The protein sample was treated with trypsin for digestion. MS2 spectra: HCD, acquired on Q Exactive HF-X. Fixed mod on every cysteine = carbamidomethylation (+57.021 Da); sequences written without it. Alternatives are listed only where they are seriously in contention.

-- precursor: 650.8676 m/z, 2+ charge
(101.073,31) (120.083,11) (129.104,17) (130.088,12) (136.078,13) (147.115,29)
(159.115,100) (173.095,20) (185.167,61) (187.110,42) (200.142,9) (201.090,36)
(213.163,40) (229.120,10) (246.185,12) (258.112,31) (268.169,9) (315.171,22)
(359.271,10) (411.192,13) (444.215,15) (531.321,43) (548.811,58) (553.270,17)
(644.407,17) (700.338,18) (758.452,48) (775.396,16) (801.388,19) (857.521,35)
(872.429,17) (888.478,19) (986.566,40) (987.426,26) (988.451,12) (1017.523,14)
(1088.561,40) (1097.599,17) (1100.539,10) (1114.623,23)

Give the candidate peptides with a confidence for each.
VLAELEEQLEK (0.90)

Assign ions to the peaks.
m/z 101.073: Q immonium
m/z 129.104: y1-H2O+
m/z 130.088: y1-NH3+
m/z 147.115: y1+
m/z 185.167: a2+
m/z 213.163: b2+
m/z 775.396: y6+
m/z 888.478: y7+
m/z 1017.523: y8+
m/z 1088.561: y9+
Probably co-isolated: EAIDATFGSFDK (2+), giving b2+ 201.090, y5+ 553.270, y6+ 700.338, y7+ 801.388, y8+ 872.429, y10+ 1100.539